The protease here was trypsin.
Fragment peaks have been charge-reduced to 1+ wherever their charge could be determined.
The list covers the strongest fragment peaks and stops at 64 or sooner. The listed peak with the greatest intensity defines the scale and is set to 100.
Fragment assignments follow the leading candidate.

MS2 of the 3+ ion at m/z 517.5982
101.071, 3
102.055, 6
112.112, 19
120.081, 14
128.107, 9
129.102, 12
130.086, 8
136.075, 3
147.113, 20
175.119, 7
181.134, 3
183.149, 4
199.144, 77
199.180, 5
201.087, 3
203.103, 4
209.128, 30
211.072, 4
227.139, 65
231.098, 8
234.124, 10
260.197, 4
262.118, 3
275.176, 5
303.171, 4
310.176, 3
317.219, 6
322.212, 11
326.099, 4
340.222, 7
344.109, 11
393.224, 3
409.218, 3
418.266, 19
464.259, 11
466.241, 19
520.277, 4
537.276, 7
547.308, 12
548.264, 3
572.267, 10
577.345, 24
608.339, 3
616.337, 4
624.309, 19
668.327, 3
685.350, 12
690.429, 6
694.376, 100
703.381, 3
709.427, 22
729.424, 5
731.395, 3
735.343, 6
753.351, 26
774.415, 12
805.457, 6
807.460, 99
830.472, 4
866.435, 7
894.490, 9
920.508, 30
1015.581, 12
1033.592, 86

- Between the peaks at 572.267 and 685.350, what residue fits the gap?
  That is a gap of 113.083, so it matches leucine or isoleucine (L/I) (residue mass 113.084).

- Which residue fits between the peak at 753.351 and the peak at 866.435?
  Observed difference: 113.084. Matching residue: leucine or isoleucine (L/I). Residue mass: 113.084.

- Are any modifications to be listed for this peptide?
  No, none to report.

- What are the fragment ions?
    175.119 y1+
  409.218 y3+
  466.241 y4+
  537.276 y5+
  624.309 y6+
  753.351 y7+
  866.435 y8+
  231.098 b2+
  572.267 b5+
  685.350 b6+
  735.343 y7-H2O+
  668.327 b6-NH3+
  203.103 a2+
  101.071 immonium Q
  102.055 immonium E
  120.081 immonium F

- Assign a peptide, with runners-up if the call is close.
  TEVQNLLESAGFSR
Reliability: confident, 99%

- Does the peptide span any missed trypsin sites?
  The peptide contains none.

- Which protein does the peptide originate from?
  Structural maintenance of chromosomes protein (LOC104247532, A0A1U7YCM6, Nicotiana sylvestris), residues 119 to 132 (other genes whose proteins hold it: 2).